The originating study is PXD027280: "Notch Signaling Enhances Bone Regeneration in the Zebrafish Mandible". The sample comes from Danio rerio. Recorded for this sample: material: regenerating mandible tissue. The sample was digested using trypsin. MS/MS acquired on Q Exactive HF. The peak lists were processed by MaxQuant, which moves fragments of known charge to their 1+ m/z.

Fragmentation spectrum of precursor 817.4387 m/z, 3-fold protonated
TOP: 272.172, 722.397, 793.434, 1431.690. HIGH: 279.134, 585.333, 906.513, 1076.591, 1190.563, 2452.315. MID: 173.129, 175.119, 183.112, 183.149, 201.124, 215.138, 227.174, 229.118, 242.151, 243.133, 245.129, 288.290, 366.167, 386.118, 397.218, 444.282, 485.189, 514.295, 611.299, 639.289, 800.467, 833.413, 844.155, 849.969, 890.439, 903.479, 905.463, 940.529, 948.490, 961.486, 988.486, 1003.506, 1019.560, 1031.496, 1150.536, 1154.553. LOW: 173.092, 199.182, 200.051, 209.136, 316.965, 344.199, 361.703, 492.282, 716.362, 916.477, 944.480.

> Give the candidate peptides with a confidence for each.
(pyro)-QPFPWIHVSDLAGIIAHALEPR 99%

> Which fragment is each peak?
{"793.43": "y7", "272.17": "y2", "1431.69": "b13", "722.40": "y6", "906.51": "y8", "585.33": "y5", "1190.56": "b10", "242.15": "internal LAG", "245.13": "internal PF", "611.30": "a5", "397.22": "y7^2", "514.30": "y4", "849.97": "y16^2", "175.12": "y1", "215.14": "internal LE-CO", "243.13": "internal LE", "988.49": "b8", "201.12": "internal DL-CO", "229.12": "internal DL", "227.17": "internal II", "639.29": "b5", "361.70": "y6^2", "716.36": "b13^2", "199.18": "internal II-CO"}

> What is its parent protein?
Epimerase family protein SDR39U1 (sdr39u1, Q08C46), residues 189 to 210.

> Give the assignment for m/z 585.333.
It is y5 at m/z 585.333: the last 5 residues (ALEPR), charge 1+.